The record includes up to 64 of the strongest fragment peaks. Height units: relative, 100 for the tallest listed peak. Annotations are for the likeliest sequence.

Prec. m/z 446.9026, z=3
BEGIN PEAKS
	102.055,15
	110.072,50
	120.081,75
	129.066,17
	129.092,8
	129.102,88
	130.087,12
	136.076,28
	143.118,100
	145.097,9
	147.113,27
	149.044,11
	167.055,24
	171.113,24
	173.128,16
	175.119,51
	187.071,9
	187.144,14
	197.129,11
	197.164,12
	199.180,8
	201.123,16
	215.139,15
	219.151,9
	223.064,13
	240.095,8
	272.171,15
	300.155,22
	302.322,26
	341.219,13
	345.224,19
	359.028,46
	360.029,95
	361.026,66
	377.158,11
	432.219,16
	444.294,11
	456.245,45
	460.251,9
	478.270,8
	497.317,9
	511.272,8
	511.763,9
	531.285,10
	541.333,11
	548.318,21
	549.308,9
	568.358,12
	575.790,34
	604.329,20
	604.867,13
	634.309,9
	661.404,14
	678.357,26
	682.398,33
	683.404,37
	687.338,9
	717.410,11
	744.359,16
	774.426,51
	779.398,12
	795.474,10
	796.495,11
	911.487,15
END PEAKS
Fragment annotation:
175.119 → y1 +R
345.224 → y3 +GI
444.294 → y4 +V
604.329 → y5 +C[+57.0215]
717.410 → y6 +L
774.426 → y7 +G
911.487 → y8 +H
456.245 → y8²⁺
171.113 → b2 +AV
300.155 → b3 +E
511.763 → y9-NH3²⁺
575.790 → y10-H2O²⁺
143.118 → a2
102.055 → Imm-E
110.072 → Imm-H
Best match: AVEQHGLC[+57.0215]VGIR, 99%
Modified residues: carbamidomethylation on C8 | Theoretical neutral mass: 1337.6874 Da | Precursor mass error: -1.1 ppm | Share of listed intensity explained: 32% | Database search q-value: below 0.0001 | From protein: 20S proteasome alpha subunit 7/ endopeptidase (QR46_0735, A0A132NYP0) | Measured neutral mass: 1337.686 Da | Stretches of unproven order: A1-V2, G10-I11

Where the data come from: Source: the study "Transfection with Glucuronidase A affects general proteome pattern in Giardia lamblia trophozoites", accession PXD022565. The sample is from Giardia duodenalis assemblage B. Digestion: trypsin. Acquisition: HCD on Q Exactive HF.